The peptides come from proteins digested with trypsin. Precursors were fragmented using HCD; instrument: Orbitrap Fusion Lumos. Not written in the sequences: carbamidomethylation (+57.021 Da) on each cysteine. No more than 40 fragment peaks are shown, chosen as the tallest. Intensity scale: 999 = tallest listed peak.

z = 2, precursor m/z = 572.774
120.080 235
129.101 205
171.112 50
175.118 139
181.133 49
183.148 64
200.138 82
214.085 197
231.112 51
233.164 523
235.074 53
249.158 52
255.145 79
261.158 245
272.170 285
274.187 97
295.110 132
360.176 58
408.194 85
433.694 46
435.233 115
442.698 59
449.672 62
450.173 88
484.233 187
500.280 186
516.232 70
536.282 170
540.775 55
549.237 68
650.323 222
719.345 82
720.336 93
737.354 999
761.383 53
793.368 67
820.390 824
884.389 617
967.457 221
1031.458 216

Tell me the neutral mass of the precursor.
1143.533 Da, which is the difference m/z − 1.00728 multiplied by 2.

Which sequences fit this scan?
IFM[Oxidation]SNTYPR
Probability correct: 99%
Lower-ranked matches: n/a

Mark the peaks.
175.118 (y1) | 272.170 (y2) | 435.233 (y3) | 536.282 (y4) | 650.323 (y5) | 737.354 (y6) | 884.389 (y7) | 442.698 (y7++) | 1031.458 (y8) | 516.232 (y8++) | 261.158 (b2) | 408.194 (b3) | 255.145 (y2-NH3) | 719.345 (y6-H2O) | 360.176 (y6-H2O++) | 820.390 (y7-CH4SO) | 433.694 (y7-H2O++) | 967.457 (y8-CH4SO) | 484.233 (y8-CH4SO++) | 233.164 (a2) | 540.775 (p-CH4SO++) | 235.074 (int. M[Oxidation]S) | 295.110 (int. FM[Oxidation]) | 120.080 (immonium F)

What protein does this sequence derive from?
Myeloperoxidase (Mpo, P11247), residues 691 to 699.

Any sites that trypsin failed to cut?
Zero.